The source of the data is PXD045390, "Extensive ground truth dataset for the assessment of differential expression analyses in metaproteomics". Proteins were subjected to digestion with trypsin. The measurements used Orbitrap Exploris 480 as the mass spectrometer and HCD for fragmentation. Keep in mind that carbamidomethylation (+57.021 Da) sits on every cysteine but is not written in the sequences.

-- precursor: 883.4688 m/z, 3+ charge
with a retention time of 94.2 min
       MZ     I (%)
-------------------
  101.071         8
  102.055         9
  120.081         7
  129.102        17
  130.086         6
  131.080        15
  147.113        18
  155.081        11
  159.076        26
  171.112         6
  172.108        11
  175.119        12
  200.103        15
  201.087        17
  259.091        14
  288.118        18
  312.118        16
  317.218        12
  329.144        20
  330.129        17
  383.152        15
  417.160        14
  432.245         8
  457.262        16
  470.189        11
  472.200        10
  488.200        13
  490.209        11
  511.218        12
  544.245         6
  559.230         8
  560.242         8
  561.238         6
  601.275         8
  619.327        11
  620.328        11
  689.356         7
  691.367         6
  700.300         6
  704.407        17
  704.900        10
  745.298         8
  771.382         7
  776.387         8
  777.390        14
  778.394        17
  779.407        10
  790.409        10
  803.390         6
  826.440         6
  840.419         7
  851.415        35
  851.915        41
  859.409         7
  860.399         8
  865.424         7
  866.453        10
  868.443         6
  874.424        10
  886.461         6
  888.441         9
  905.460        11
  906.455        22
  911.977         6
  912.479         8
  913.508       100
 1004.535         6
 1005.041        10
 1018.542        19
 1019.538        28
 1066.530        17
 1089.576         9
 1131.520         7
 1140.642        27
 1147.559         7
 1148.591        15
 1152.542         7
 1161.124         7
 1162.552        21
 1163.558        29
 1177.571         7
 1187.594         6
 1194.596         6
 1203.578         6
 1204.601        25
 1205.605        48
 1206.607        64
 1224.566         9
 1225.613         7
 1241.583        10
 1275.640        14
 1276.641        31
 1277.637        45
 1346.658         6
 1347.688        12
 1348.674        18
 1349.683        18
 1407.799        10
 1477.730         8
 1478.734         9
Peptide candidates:
1) QAEAAGLGKPGGGM[Oxidation]PGLGGLPGGLSGLGGAK (confidence 0.90)
Mass error: +3.5 ppm
Cleavages seen: 10 of 30
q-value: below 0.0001
Observed mass: 2647.385 Da
Order taken from the database: Q1-A2, G6-L7, G8-K9, P10-M14, P15-L17, G18-L20, P21-G28, G29-A30
Identified fragments: 101.071 a1; 102.055 immonium E; 129.102 y1-H2O; 130.086 y1-NH3; 147.113 y1; 172.108 a2; 200.103 b2; 312.118 b3-NH3; 329.144 b3; 383.152 b4-NH3; 457.262 y11++; 511.218 b6-NH3; 704.407 y17++; 803.390 b19-NH3++; 826.440 b9; 868.443 b20++; 906.455 b10-NH3; 911.977 y22++; 912.479 y22++ iso1; 913.508 y11; 1004.535 y24++; 1005.041 y24++ iso1; 1019.538 b12-H2O; 1089.576 y26++; 1140.642 y14; 1187.594 b28++; 1224.566 b14-NH3; 1241.583 b14; 1407.799 y17